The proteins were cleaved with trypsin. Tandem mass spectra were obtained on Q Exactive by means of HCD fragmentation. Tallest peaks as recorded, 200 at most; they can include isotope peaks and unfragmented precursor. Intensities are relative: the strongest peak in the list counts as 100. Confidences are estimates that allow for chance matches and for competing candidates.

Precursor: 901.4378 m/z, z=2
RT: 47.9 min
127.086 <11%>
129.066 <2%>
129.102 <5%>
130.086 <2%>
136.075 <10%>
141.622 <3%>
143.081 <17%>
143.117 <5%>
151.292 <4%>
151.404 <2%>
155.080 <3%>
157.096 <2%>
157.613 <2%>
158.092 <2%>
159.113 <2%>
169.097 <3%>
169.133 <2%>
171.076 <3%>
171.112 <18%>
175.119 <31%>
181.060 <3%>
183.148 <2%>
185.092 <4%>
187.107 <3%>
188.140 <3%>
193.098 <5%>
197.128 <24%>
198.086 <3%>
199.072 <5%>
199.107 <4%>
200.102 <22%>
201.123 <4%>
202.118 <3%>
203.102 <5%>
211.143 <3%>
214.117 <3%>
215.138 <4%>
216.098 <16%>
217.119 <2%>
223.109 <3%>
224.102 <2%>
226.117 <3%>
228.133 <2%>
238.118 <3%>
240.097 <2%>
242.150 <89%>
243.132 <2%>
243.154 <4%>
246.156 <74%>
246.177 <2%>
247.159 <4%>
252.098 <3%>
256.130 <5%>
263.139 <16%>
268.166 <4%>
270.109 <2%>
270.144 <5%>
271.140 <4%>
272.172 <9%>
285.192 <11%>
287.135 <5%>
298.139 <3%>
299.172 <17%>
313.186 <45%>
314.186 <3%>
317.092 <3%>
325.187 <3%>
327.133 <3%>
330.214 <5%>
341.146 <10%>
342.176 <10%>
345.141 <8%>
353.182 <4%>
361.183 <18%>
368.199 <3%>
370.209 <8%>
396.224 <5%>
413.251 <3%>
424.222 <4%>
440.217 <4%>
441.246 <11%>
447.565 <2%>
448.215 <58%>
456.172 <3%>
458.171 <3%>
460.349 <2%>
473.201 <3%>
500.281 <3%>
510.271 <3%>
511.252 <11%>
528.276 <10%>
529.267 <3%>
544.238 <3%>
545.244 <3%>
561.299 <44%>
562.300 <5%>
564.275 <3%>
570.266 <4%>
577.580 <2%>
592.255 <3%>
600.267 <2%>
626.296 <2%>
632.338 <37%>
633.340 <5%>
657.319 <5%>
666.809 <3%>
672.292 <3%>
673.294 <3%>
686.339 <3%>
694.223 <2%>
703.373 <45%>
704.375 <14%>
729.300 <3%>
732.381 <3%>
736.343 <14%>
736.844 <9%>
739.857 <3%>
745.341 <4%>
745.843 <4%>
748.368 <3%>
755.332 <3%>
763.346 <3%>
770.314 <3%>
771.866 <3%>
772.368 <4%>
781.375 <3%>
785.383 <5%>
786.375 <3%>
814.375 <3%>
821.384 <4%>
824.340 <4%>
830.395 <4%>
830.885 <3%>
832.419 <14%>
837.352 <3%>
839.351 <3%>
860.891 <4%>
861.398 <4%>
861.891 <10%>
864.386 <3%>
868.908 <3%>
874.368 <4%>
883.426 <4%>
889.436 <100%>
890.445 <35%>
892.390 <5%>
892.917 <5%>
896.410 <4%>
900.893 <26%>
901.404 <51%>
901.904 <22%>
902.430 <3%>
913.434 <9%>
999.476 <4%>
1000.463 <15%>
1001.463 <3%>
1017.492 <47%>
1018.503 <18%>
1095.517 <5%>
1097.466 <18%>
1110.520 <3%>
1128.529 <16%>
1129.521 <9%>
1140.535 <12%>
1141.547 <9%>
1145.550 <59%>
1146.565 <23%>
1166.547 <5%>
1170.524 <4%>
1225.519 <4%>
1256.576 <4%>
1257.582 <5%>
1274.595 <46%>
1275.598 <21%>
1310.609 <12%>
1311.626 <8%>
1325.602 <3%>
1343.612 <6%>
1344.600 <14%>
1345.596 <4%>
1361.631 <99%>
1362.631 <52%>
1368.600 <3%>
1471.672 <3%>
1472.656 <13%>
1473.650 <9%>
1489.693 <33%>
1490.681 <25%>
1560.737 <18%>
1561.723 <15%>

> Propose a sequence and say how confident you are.
AAVAQSEQQGEAALSDAR, almost certain

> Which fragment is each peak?
143.081 b(2); 143.117 internal-AV-28; 158.092 y(1)-17; 171.112 internal-AV; 175.119 y(1); 198.086 internal-QS-18; 200.102 internal-AQ; 201.123 internal-LS; 216.098 internal-QS; 242.150 b(3); 243.154 b(3) isotope; 246.156 y(2); 247.159 y(2) isotope; 285.192 a(4); 287.135 internal-AQS; 299.172 internal-VAQ; 313.186 b(4); 314.186 b(4) isotope; 345.141 internal-QSE; 361.183 y(3); 370.209 internal-AVAQ; 413.251 a(5); 424.222 b(5)-17; 441.246 b(5); 448.215 y(4); 473.201 internal-QSEQ; 500.281 a(6); 510.271 b(6)-18; 511.252 b(6)-17; 528.276 b(6); 561.299 y(5); 562.300 y(5) isotope; 564.275 y(11)-18^2; 632.338 y(6); 633.340 y(6) isotope; 657.319 b(7); 686.339 y(7)-17; 703.373 y(7); 704.375 y(7) isotope; 736.343 y(14)-18^2; 736.844 y(14)-18^2 isotope; 745.341 y(14)^2; 745.843 y(14)^2 isotope; 771.866 y(15)-18^2; 772.368 y(15)-18^2 isotope; 785.383 b(8); 821.384 y(16)-18^2; 830.395 y(16)^2; 832.419 y(8); 889.436 y(9); 890.445 y(9) isotope; 892.917 p-17^2; 896.410 b(9)-17; 913.434 b(9); 999.476 y(10)-18; 1000.463 y(10)-17; 1001.463 y(10)-17 isotope; 1017.492 y(10); 1018.503 y(10) isotope; 1128.529 y(11)-17; 1145.550 y(11); 1170.524 b(12); 1256.576 y(12)-18; 1257.582 y(12)-17; 1274.595 y(12); 1275.598 y(12) isotope; 1343.612 y(13)-18; 1344.600 y(13)-17; 1345.596 y(13)-17 isotope; 1361.631 y(13); 1362.631 y(13) isotope; 1471.672 y(14)-18; 1472.656 y(14)-17; 1473.650 y(14)-17 isotope; 1489.693 y(14); 1560.737 y(15)

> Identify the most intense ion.
At m/z 889.436 the ion is y(9), which denotes the last 9 residues (GEAALSDAR), charge 1+.